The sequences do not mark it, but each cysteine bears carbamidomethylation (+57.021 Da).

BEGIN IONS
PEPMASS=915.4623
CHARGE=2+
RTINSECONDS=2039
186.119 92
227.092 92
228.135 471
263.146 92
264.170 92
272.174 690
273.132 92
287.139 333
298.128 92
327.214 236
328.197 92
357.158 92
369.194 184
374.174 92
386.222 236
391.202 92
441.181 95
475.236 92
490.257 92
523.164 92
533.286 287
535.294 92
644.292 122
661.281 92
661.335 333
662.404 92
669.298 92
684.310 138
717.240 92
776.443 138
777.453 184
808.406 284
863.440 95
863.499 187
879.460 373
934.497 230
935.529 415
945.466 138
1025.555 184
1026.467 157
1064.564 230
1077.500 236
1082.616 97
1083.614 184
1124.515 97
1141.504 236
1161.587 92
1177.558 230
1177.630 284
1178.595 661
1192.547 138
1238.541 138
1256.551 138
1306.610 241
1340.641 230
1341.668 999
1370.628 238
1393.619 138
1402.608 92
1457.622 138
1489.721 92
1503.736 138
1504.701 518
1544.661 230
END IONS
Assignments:
y2+ +PR 272.174
y5+ +KYV 662.404
y7+ +GG 776.443
y9+ +AS 934.497
y12+ +YNE 1340.641
y13+ +Y 1503.736
b2+ +IN 228.135
b4+ +VY 490.257
Best hit: INVYYNEASGGKYVPR (0.90)
Calculated mass: 1828.9108 Da; Precursor mass error: -0.4 ppm; Neutral mass: 1828.910 Da

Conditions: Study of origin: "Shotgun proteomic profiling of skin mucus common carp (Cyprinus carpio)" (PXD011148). The sample comes from Cyprinus carpio. Recorded for this sample: material: skin mucus; treatment: Ichthyophthirius multifiliis exposure by cohabitation; time: 9 days post-exposure; group: exposed 9 days. Peptides were produced with trypsin as the protease. Mass spectrometer: TripleTOF 5600.